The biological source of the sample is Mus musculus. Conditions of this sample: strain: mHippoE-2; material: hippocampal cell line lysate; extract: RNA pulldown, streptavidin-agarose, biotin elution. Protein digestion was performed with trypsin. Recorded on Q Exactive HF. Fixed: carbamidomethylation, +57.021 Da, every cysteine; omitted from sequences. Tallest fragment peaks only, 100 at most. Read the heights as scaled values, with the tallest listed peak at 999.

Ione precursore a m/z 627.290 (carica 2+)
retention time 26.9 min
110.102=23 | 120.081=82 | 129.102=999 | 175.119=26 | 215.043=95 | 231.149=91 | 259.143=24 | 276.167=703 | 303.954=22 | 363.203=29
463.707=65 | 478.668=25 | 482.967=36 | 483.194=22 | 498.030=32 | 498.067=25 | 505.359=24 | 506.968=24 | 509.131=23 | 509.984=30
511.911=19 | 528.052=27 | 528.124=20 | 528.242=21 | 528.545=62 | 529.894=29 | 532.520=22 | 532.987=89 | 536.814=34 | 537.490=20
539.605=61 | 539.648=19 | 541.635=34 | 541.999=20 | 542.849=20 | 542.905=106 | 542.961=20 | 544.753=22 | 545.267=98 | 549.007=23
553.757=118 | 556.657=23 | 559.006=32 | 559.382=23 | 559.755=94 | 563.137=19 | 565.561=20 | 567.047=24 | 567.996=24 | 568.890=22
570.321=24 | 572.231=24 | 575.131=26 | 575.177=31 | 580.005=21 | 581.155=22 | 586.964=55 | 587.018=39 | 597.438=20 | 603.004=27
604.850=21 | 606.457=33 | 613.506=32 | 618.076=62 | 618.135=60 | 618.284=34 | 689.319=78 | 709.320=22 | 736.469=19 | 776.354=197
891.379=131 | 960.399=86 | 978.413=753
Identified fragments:
175.119 → y1 +R
545.267 → y5
689.319 → y7 +GS
776.354 → y8 +S
891.379 → y9 +D
553.757 → y11++ +KS
276.167 → b2 +FK
363.203 → b3 +S
709.320 → b7
978.413 → b10 +PGD
528.242 → y5-NH3
544.753 → y11-H2O++
259.143 → b2-NH3
960.399 → b10-H2O
618.284 → parent-H2O++
120.081 → immonium F
Hits:
- FKSDSGSPGDTR, probability 0.99
Modifications: none; Chemical formula: C51H80N16O21; Calculated mass: 1252.5684 Da; Share of listed intensity explained: 45%; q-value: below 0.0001; Measured neutral mass: 1252.565 Da; Order not shown by the fragments: G6-S7, P8-D10